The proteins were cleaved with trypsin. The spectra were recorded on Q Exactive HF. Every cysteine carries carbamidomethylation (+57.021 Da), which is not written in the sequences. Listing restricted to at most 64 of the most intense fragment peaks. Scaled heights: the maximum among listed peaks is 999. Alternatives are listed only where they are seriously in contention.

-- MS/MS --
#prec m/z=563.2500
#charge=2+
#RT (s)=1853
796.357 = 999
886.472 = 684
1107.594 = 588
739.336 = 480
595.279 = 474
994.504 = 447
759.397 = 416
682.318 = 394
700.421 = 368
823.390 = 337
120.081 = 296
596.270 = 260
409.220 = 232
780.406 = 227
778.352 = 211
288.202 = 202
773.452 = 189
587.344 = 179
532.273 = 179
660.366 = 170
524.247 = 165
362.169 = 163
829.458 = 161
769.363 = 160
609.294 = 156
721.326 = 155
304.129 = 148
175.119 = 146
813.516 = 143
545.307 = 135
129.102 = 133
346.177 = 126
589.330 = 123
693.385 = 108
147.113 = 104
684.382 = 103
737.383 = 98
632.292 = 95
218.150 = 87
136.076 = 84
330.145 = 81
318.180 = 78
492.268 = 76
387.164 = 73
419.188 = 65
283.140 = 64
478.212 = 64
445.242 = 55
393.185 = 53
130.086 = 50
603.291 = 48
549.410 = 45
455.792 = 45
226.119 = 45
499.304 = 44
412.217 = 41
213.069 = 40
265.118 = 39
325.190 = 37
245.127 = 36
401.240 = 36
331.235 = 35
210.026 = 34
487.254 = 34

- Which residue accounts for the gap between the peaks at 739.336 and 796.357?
  A gap of 57.021 fits glycine (G), residue mass 57.021.

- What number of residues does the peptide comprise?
  Number of residues: 11.

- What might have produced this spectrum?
    [-17.0265]-QAFGGSADFSR (confidence 0.99)

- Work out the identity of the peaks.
  * 120.081 = Imm-F
* 175.119 = y1
* 245.127 = y2-NH3
* 330.145 = b3
* 387.164 = b4
* 409.220 = y3
* 524.247 = y4
* 595.279 = y5
* 682.318 = y6
* 721.326 = y7-H2O
* 739.336 = y7
* 778.352 = y8-H2O
* 796.357 = y8

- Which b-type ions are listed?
  b3 and b4.

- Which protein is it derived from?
  Serpin domain-containing protein (CHLRE_16g679550v5, A0A2K3CV60), residues 305 to 315.

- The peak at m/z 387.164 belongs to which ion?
  Peak m/z 387.164 -> b4: the first 4 residues (QAFG), charge 1+.

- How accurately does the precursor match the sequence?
  The error is -2.9 ppm relative to the theoretical m/z of 563.2516.